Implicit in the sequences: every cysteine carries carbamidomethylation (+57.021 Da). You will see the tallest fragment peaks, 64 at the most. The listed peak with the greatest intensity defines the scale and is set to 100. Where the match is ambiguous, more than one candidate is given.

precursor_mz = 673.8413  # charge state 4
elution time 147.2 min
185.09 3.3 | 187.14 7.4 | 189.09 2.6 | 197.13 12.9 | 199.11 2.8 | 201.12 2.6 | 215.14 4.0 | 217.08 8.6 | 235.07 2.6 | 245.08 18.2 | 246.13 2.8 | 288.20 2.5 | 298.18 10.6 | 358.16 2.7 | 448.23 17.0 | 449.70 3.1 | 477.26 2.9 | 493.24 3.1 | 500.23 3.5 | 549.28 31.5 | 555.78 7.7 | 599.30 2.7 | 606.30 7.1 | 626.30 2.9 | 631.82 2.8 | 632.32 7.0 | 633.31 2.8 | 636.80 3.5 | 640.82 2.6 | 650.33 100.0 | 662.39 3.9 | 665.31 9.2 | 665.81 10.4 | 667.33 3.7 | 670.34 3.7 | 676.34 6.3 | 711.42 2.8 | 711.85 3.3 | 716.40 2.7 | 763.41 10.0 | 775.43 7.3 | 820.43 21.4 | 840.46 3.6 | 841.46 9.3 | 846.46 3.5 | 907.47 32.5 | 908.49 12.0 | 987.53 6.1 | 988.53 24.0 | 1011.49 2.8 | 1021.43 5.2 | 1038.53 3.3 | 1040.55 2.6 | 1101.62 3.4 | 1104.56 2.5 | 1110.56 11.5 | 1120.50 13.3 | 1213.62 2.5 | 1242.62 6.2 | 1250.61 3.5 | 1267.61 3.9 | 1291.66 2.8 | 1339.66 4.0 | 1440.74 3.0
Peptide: LTTPTYGDLNHIVSAAMSGITTCLR (low); LTTPTYGDLNHLVSAAMSGITTCLR (low)
Mass alone cannot separate the I and L versions.
Observed mass: 2691.336 Da
Fragment matches for the first candidate:
185.09 3.3 = n/a | 187.14 7.4 = a2 | 189.09 2.6 = n/a | 197.13 12.9 = b2-H2O | 199.11 2.8 = int. TP | 201.12 2.6 = n/a | 215.14 4.0 = b2 | 217.08 8.6 = n/a | 235.07 2.6 = n/a | 245.08 18.2 = n/a | 246.13 2.8 = n/a | 288.20 2.5 = y2 | 298.18 10.6 = b3-H2O | 358.16 2.7 = n/a | 448.23 17.0 = y3 | 449.70 3.1 = n/a | 477.26 2.9 = n/a | 493.24 3.1 = n/a | 500.23 3.5 = n/a | 549.28 31.5 = y4 | 555.78 7.7 = n/a | 599.30 2.7 = n/a | 606.30 7.1 = n/a | 626.30 2.9 = n/a | 631.82 2.8 = n/a | 632.32 7.0 = y5-H2O | 633.31 2.8 = n/a | 636.80 3.5 = n/a | 640.82 2.6 = n/a | 650.33 100.0 = y5 | 662.39 3.9 = n/a | 665.31 9.2 = n/a | 665.81 10.4 = n/a | 667.33 3.7 = n/a | 670.34 3.7 = n/a | 676.34 6.3 = n/a | 711.42 2.8 = n/a | 711.85 3.3 = n/a | 716.40 2.7 = n/a | 763.41 10.0 = y6 | 775.43 7.3 = n/a | 820.43 21.4 = y7 | 840.46 3.6 = n/a | 841.46 9.3 = n/a | 846.46 3.5 = n/a | 907.47 32.5 = y8 | 908.49 12.0 = n/a | 987.53 6.1 = n/a | 988.53 24.0 = n/a | 1011.49 2.8 = n/a | 1021.43 5.2 = n/a | 1038.53 3.3 = n/a | 1040.55 2.6 = n/a | 1101.62 3.4 = n/a | 1104.56 2.5 = n/a | 1110.56 11.5 = n/a | 1120.50 13.3 = n/a | 1213.62 2.5 = n/a | 1242.62 6.2 = n/a | 1250.61 3.5 = n/a | 1267.61 3.9 = y12 | 1291.66 2.8 = n/a | 1339.66 4.0 = n/a | 1440.74 3.0 = n/a

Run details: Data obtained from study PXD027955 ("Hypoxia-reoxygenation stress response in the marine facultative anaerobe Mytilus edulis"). Species sampled: Mytilus edulis. The sample: material: digestive gland mitochondria; extract: phosphoprotein enrichment; treatment: normoxic control. The digest was prepared with trypsin. Instrument = Q Exactive.